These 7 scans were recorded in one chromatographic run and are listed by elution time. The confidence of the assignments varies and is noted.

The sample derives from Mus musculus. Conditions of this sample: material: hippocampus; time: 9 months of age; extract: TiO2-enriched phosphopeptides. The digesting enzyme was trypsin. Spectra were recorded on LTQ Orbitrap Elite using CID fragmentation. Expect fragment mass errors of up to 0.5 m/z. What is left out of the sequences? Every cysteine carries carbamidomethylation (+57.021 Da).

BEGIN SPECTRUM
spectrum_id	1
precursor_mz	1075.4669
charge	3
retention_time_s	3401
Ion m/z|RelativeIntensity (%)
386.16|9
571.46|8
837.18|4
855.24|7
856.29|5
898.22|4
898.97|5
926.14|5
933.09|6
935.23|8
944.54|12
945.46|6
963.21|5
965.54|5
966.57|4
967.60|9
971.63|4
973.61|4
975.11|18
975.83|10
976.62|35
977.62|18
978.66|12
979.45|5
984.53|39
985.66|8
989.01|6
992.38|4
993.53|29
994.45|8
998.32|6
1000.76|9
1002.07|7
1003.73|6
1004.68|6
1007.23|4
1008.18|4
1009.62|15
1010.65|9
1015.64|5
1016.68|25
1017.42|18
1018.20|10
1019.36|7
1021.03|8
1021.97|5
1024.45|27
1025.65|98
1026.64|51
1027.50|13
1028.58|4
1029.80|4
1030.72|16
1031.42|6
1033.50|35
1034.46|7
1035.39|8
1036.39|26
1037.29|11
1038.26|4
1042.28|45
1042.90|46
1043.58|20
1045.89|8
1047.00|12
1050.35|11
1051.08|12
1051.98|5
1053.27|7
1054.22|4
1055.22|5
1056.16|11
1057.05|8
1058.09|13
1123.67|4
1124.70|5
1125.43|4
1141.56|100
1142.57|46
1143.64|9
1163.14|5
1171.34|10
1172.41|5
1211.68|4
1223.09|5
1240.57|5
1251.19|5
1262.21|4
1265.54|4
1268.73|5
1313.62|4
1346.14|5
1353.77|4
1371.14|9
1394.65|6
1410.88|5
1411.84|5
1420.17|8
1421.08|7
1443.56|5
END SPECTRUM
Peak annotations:
386.16: y4
973.61: y10
1141.56: y12
571.46: y12 2+
1240.57: y13
1017.42: b9
898.97: b16 2+
1420.17: b27 2+
1123.67: y12-H2O
1171.34: b11-H3PO4
1033.50: b19-H2O 2+
1371.14: b27-H3PO4 2+
1042.28: b19 2+ or b20-H3PO4 2+
1042.90: precursor-H3PO4 3+
1142.57: y12 isotope
1172.41: b11-H3PO4 isotope
Proposed sequence: S[+79.9663]AT[+79.9663]PATDGRAT[+79.9663]PATEESTVPATQSSALPAAK - 15%; else SAT[+79.9663]PAT[+79.9663]DGRAT[+79.9663]PATEESTVPATQSSALPAAK - 10%; else S[+79.9663]ATPAT[+79.9663]DGRAT[+79.9663]PATEESTVPATQSSALPAAK - 10%; else S[+79.9663]ATPATDGRAT[+79.9663]PAT[+79.9663]EESTVPATQSSALPAAK - 5%; else none of these - 60%
Measured neutral mass: 3223.379 Da

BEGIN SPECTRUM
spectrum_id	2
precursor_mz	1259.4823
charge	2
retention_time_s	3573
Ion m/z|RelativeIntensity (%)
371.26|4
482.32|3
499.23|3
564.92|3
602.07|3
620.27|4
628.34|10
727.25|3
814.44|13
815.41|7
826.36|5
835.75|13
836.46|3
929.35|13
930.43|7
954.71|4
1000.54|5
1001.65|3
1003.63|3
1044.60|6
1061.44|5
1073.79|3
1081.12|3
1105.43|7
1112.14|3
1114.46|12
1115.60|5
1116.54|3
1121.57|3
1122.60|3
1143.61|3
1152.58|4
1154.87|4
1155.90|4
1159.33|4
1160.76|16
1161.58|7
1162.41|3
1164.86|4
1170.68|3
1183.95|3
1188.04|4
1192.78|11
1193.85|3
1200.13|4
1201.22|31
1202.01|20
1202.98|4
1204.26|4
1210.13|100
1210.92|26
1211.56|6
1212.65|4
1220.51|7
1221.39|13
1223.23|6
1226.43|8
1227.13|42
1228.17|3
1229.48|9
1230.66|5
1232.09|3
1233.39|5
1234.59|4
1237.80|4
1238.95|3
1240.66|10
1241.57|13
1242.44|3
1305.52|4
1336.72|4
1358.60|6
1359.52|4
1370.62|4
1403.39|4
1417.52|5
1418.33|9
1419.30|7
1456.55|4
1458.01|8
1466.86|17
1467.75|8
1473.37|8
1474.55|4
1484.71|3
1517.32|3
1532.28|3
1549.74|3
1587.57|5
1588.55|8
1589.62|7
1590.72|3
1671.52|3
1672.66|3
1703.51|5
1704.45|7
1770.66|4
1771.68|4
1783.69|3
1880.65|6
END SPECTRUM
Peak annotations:
371.26: y3
499.23: y4
628.34: y5
814.44: y6
1000.54: y8
1114.46: y9
1229.48: y10
1358.60: y11
620.27: b6
1159.33: b10
1403.39: b12
1517.32: b13
1703.51: b15
1211.56: y10-H2O
1456.55: y12-NH3
1671.52: y14-H3PO4
1880.65: y15-NH3
602.07: b6-H2O
1061.44: b10-H3PO4
1305.52: b12-H3PO4
929.35: y7 or b8
1210.13: precursor-H3PO4 2+
815.41: y6 isotope
1001.65: y8 isotope
1115.60: y9 isotope
1212.65: y10-H2O isotope
1230.66: y10 isotope
1359.52: y11 isotope
1672.66: y14-H3PO4 isotope
1704.45: b15 isotope
Proposed sequence: SADCSVQT[+79.9663]DDEDNADWEQPVR isolated at M+1 - 65%; else SADCS[+79.9663]VQTDDEDNADWEQPVR isolated at M+1 - 25%; else S[+79.9663]ADCSVQTDDEDNADWEQPVR isolated at M+1 - 10%
Source protein: Protein bassoon (Bsn, O88737)
Measured neutral mass: 2516.950 Da (M+1 peak)

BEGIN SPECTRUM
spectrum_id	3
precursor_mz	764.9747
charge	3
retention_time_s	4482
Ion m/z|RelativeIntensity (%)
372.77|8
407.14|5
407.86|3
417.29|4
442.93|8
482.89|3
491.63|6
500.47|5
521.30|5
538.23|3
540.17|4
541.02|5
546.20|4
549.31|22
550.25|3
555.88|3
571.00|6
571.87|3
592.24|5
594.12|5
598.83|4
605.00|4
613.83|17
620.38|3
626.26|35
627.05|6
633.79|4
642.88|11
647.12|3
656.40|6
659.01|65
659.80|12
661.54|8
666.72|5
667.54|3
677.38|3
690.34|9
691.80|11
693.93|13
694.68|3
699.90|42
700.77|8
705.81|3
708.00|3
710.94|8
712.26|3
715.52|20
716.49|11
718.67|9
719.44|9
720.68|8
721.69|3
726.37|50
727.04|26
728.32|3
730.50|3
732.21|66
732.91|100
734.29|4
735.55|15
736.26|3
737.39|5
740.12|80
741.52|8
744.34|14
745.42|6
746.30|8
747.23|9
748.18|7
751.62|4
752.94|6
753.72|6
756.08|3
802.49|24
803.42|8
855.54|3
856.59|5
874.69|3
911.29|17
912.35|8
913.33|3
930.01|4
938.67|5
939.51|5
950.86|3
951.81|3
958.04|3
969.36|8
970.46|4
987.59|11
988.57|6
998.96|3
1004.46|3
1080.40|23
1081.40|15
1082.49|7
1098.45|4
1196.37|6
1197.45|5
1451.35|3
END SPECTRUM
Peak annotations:
417.29: y3
546.20: y4
744.34: y6
372.77: y6 2+
911.29: y7
613.83: y10 2+
718.67: y12 2+
802.49: y13 2+
690.34: b6
1196.37: b10
691.80: b12 2+
442.93: y8-H3PO4 2+
1080.40: y9-NH3
592.24: b6-H3PO4
969.36: b9-H3PO4
1098.45: b10-H3PO4
642.88: b12-H3PO4 2+
726.37: b13-H3PO4 2+
549.31: y9 2+ or a5
732.21: precursor-H3PO4 3+
745.42: y6 isotope
912.35: y7 isotope
970.46: b9-H3PO4 isotope
1081.40: y9-NH3 isotope
1197.45: b10 isotope
Proposed sequence: T[+79.9663]PPSNLS[+79.9663]PIEDAS[+79.9663]PTEELR - 65%; else TPPS[+79.9663]NLS[+79.9663]PIEDAS[+79.9663]PTEELR - 30%
Measured neutral mass: 2291.902 Da

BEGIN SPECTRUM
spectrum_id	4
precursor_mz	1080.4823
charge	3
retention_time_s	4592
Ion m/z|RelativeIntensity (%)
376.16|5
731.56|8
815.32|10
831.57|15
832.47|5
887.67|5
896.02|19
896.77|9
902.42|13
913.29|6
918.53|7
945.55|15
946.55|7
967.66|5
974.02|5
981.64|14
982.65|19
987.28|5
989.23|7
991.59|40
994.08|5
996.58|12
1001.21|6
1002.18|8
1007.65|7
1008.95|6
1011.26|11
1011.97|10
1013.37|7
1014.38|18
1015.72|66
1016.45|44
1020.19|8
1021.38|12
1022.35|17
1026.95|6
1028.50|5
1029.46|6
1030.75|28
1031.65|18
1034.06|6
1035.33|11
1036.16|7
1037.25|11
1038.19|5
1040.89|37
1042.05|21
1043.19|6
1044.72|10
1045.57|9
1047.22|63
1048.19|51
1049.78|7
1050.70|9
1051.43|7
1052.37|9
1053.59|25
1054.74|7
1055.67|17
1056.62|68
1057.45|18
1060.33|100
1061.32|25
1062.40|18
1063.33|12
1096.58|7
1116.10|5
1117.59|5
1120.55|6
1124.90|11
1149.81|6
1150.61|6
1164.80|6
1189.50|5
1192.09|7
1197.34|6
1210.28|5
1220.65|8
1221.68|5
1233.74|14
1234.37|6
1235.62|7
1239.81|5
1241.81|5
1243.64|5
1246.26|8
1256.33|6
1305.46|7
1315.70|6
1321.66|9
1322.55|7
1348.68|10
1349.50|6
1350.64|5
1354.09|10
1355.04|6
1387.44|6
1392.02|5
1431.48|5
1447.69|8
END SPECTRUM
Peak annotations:
376.16: y4
815.32: y8
902.42: y9
1117.59: y11
831.57: y16 2+
896.02: y17 2+
945.55: y18 2+
1002.18: y19 2+
1233.74: y23 2+
1235.62: b11
1348.68: b12
1447.69: b13
996.58: b18 2+
1124.90: b20 2+
1011.97: b19-H3PO4 2+
1047.22: precursor-H3PO4 3+
1349.50: b12 isotope
Proposed sequence: TVPS[+79.9663]PPIS[+79.9663]PQALVEGENDEQSSPDQVSAAK isolated at M+2 - 60%; else T[+79.9663]VPSPPIS[+79.9663]PQALVEGENDEQSSPDQVSAAK isolated at M+2 - 20%; else T[+79.9663]VPS[+79.9663]PPISPQALVEGENDEQSSPDQVSAAK isolated at M+2 - 10%
Source protein: E3 ubiquitin-protein ligase UBR4 (Ubr4, A2AN08)
Measured neutral mass: 3238.425 Da (M+2 peak)

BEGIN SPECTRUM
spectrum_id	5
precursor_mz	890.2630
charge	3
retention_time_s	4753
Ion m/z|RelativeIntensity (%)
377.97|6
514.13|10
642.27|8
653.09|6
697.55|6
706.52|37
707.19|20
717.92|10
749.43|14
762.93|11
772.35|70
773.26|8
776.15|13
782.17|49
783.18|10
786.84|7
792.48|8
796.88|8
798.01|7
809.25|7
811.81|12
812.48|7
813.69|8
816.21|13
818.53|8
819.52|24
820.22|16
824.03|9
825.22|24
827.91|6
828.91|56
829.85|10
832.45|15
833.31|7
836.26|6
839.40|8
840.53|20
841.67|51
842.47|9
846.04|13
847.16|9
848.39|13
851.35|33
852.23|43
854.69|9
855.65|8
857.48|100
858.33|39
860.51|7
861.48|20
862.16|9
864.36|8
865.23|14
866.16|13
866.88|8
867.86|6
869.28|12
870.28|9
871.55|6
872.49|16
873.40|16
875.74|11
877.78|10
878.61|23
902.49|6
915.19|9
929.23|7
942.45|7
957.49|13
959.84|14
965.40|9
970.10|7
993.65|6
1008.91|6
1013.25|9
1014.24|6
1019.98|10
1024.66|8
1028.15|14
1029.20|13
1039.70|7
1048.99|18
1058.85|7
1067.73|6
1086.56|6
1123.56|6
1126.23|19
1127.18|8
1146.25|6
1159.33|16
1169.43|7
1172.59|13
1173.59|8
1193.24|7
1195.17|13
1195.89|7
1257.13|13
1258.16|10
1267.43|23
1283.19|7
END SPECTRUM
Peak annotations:
642.27: y11 2+
706.52: y12 2+
772.35: y13 2+
828.91: y14 2+
902.49: y15 2+
959.84: y16 2+
1024.66: y17 2+
1013.25: b8
1126.23: b9
1146.25: b18 2+
653.09: b6-H3PO4
1159.33: b10-H3PO4
1169.43: b20-H3PO4 2+
1014.24: b8 isotope
1127.18: b9 isotope
Proposed sequence: DS[+79.9663]GS[+79.9663]DEDFLMEDDDDS[+79.9663]DYGSSK - 50%; else DS[+79.9663]GS[+79.9663]DEDFLMEDDDDSDY[+79.9663]GSSK - 20%; else DS[+79.9663]GS[+79.9663]DEDFLMEDDDDSDYGS[+79.9663]SK - 10%; else DS[+79.9663]GS[+79.9663]DEDFLMEDDDDSDYGSS[+79.9663]K - 5%; else none of these - 15%
Source protein: Nuclear ubiquitous casein and cyclin-dependent kinase substrate 1 (Nucks1, Q80XU3)
Measured neutral mass: 2667.767 Da

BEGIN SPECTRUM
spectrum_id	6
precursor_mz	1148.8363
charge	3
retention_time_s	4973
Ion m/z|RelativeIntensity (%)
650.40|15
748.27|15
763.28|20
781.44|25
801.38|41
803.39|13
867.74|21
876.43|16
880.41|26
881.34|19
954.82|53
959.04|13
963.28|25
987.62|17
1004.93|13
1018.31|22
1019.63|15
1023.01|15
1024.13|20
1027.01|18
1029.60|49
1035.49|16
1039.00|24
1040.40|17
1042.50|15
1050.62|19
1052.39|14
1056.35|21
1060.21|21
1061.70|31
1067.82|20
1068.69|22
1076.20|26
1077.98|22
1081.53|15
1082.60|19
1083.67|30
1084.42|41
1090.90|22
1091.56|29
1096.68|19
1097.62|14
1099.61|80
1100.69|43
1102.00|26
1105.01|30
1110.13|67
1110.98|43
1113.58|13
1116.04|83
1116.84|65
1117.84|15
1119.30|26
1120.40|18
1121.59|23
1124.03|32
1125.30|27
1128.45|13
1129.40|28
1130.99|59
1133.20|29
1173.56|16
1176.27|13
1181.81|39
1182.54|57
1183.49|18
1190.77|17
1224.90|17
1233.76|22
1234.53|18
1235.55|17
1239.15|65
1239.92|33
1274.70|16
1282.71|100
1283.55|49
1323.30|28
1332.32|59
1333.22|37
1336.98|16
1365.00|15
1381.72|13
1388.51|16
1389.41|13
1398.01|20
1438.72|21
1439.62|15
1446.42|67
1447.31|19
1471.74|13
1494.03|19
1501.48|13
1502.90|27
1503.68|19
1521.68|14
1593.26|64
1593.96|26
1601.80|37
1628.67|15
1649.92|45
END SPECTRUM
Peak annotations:
1121.59: y8
1004.93: y17 2+
1181.81: y20 2+
1239.15: y21 2+
1282.71: y22 2+
1332.32: y23 2+
1388.51: y24 2+
1446.42: y25 2+
1502.90: y26 2+
781.44: b7
880.41: b8
1081.53: b10
1061.70: b20 2+
1105.01: b21 2+
1084.42: y19-H3PO4 2+
650.40: b6-H2O
1116.04: precursor-H3PO4 3+
Proposed sequence: ENPVLDIVSNPEQSAVEQGDSNS[+79.9663]S[+79.9663]FNEHLK isolated at M+1 - 20%; else ENPVLDIVSNPEQS[+79.9663]AVEQGDSNSS[+79.9663]FNEHLK isolated at M+1 - 15%; else ENPVLDIVSNPEQS[+79.9663]AVEQGDSNS[+79.9663]SFNEHLK isolated at M+1 - 10%; else ENPVLDIVSN[+0.9840]PEQSAVEQGDSNS[+79.9663]S[+79.9663]FNEHLK - 10%; else none of these - 45%
Measured neutral mass: 3443.487 Da (M+1 peak)

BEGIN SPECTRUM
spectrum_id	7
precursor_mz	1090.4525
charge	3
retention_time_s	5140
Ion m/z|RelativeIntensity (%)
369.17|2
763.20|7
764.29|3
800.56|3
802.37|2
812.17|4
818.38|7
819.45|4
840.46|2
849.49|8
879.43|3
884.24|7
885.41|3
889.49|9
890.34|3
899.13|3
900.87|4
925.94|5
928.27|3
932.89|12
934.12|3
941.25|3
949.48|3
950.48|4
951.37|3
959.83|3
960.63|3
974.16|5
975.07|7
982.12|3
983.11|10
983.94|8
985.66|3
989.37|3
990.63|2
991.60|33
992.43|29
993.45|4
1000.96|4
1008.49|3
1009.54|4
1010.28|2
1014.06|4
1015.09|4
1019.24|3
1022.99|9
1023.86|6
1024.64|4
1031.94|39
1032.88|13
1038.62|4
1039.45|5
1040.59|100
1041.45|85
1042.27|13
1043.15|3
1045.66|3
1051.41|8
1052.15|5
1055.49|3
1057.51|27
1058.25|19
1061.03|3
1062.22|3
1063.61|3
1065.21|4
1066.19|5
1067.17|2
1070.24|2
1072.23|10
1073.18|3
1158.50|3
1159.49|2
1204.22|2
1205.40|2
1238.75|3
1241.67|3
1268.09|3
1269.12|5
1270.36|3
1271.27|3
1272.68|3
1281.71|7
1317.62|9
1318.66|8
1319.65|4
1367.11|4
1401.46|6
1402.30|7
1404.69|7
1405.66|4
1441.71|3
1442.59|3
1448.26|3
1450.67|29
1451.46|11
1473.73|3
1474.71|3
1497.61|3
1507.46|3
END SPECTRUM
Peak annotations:
1158.50: y10
932.89: y16 2+
1450.67: y26 2+
369.17: b4
1241.67: b13
1404.69: b14
991.60: b19 2+
989.37: y9-H3PO4
1317.62: y24-H3PO4 2+
1473.73: b15-H3PO4
1057.51: precursor-H3PO4 3+
1159.49: y10 isotope
1474.71: b15-H3PO4 isotope
Proposed sequence: AALIPAGLSDGQFYS[+79.9663]PPESEAGS[+79.9663]EEEAEEK isolated at M+1 - 80%; else AALIPAGLSDGQFYS[+79.9663]PPES[+79.9663]EAGSEEEAEEK isolated at M+1 - 5%; else none of these - 15%
Source protein: STARD3 N-terminal-like protein (Stard3nl, Q9DCI3)
Measured neutral mass: 3268.336 Da (M+1 peak)